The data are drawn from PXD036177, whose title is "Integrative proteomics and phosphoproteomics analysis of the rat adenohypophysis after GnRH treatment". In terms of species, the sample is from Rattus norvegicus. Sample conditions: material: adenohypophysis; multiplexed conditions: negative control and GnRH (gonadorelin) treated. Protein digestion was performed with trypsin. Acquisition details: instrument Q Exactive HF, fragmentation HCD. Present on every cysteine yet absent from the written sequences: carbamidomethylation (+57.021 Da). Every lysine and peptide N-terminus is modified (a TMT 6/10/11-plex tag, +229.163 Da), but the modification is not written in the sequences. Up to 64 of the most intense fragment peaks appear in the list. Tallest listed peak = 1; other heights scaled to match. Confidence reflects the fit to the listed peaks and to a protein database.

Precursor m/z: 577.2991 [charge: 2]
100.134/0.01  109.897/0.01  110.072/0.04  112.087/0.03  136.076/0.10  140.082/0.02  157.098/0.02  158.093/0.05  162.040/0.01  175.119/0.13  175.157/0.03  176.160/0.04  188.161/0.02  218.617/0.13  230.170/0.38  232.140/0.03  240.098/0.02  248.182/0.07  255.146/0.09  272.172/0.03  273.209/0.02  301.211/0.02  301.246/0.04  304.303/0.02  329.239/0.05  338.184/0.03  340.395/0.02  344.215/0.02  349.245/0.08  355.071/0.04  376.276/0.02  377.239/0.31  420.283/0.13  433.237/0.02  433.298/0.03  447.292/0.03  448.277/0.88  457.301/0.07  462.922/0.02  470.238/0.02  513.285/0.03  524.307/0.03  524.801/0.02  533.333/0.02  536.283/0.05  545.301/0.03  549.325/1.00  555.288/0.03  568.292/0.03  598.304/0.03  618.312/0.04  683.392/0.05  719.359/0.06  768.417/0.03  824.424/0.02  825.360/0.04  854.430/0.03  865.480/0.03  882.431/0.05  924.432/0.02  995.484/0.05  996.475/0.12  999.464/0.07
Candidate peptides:
* VCETYPR, probability 98%
Chemical formula: C47[13C]4H81N12[15N]O15S; Monoisotopic mass: 1152.5800 Da; Bonds covered: 5 of 6; Stretches of unproven order: C2-E3
Peak annotations:
112.087 → R-17 immonium
136.076 → Y immonium
158.093 → y1-17
175.119 → y1
230.170 → cleaved tag
255.146 → y2-17
272.172 → y2
301.246 → a1
329.239 → b1
536.283 → y4
568.292 → precursor-18^2+
618.312 → b3
719.359 → b4
825.360 → y6
854.430 → a5
882.431 → b5